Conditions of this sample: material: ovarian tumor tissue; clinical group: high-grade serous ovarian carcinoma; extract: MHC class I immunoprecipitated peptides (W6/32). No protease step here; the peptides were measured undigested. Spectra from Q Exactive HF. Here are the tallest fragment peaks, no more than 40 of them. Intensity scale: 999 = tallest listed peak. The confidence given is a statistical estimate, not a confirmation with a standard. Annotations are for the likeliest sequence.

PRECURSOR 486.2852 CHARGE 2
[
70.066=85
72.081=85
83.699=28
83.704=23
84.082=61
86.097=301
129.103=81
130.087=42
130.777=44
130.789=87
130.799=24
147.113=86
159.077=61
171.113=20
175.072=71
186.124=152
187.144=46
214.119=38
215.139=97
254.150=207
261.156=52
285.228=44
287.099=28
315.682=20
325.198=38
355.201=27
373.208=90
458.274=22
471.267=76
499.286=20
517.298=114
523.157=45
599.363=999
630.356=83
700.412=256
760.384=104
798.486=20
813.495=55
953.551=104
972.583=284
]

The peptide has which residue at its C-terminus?
Lysine, written K.

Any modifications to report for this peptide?
No, none.

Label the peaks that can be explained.
mz,ion
147.113,y1
599.363,y5
700.412,y6
813.495,y7
159.077,b2
373.208,b4
129.103,y1-H2O
130.087,y1-NH3
254.150,b3-H2O
355.201,b4-H2O
187.144,internal TL-CO
215.139,internal TL
325.198,internal PAR
70.066,imm(P)
84.082,imm(K-NH3)
86.097,imm(L/I)

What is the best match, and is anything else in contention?
  GTLTPARQK, 0.85
  GTLTAPRQK, 0.10